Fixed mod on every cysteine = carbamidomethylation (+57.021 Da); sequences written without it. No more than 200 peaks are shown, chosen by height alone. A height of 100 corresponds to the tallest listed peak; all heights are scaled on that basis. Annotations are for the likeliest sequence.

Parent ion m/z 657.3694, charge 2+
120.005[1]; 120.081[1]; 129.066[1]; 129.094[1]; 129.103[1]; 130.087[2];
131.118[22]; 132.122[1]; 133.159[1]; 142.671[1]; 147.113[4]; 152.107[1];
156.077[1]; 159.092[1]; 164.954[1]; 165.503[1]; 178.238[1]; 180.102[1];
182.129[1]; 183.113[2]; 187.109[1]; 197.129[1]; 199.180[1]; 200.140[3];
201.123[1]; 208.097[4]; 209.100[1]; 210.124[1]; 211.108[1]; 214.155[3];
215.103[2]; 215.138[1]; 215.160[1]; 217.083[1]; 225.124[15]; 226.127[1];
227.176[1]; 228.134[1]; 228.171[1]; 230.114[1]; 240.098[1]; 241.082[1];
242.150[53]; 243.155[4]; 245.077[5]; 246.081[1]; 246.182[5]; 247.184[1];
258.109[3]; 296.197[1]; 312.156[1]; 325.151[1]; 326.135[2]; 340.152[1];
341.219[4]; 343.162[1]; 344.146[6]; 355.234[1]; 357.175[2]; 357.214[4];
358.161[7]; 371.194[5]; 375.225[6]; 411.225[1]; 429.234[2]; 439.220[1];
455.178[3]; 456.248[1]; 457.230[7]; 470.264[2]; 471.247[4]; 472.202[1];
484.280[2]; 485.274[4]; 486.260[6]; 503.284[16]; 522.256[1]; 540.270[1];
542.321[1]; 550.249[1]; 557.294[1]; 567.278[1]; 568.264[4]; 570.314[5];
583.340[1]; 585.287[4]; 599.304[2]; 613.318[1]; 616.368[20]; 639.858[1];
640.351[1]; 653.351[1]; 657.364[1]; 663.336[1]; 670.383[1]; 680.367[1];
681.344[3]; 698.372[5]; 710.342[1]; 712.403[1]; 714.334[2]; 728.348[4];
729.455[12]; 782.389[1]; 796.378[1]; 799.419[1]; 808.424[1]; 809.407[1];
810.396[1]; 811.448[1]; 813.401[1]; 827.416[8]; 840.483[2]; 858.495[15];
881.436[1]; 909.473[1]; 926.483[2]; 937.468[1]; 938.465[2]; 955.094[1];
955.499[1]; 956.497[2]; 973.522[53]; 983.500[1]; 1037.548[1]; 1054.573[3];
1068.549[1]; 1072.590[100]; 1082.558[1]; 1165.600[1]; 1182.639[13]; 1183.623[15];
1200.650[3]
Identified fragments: 129.103 [y1-H2O+], 130.087 [y1-NH3+], 147.113 [y1+], 187.109 [int(VD-CO)], 199.180 [int(II-CO)], 200.140 [int(QV-CO)], 214.155 [a2+], 215.103 [int(VD)], 215.160 [a2+ 13C], 217.083 [int(DE-CO)], 225.124 [b2-NH3+], 226.127 [b2-NH3+ 13C], 227.176 [int(II)], 228.134 [int(QV)], 228.171 [y2-H2O+], 230.114 [int(QE-CO)], 240.098 [int(QE-H2O)], 242.150 [b2+], 243.155 [b2+ 13C], 245.077 [int(DE)], 246.081 [int(DE) 13C], 246.182 [y2+], 247.184 [y2+ 13C], 258.109 [int(QE)], 326.135 [int(VDE-H2O)], 340.152 [int(DEI-H2O)], 341.219 [b3+], 343.162 [int(QVD)], 344.146 [int(VDE)], 355.234 [int(IIQ)], 357.175 [int(QEV)], 357.214 [y3-H2O+], 358.161 [int(DEI)], 371.194 [int(IQE)], 375.225 [y3+], 439.220 [b4-NH3+], 456.248 [b4+], 457.230 [int(VDEI)], 470.264 [int(IQEV)], 471.247 [int(DEII)], 472.202 [int(QVDE)], 484.280 [int(EIIQ)], 485.274 [y4-H2O+], 486.260 [y4-NH3+], 503.284 [y4+], 557.294 [a5+], 567.278 [b5-H2O+], 568.264 [b5-NH3+], 585.287 [b5+], 616.368 [y5+], 670.383 [a6+], 680.367 [b6-H2O+], 681.344 [b6-NH3+], 698.372 [b6+], 729.455 [y6+], 840.483 [y7-H2O+], 858.495 [y7+], 956.497 [y8-NH3+], 973.522 [y8+], 1054.573 [y9-H2O+], 1072.590 [y9+], 1182.639 [y10-H2O+], 1183.623 [y10-NH3+], 1200.650 [y10+]
Sequence: LQVDEIIQEVK - 99%
Modified residues: none | Theoretical neutral mass: 1312.7238 Da | Precursor mass error: +0.3 ppm | Matched intensity: 83% | Protein: Nucleolar protein 6 (LOC113493779, A0A7E5VH03) | Residues: 70-80 | Taxon: Trichoplusia ni | Stretches of unproven order: none

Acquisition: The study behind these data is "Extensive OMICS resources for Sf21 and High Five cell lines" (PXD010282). Species listed for the study: Spodoptera frugiperda and Trichoplusia ni. Sample conditions: strain: High Five; material: cells; extract: tryptic peptides, high pH reversed-phase prefractionated; method: MaxQuant Andromeda peak list, HCD FTMS. The protease used was trypsin. Multiply charged fragments may be listed at their singly charged m/z, since the data were charge-deconvoluted.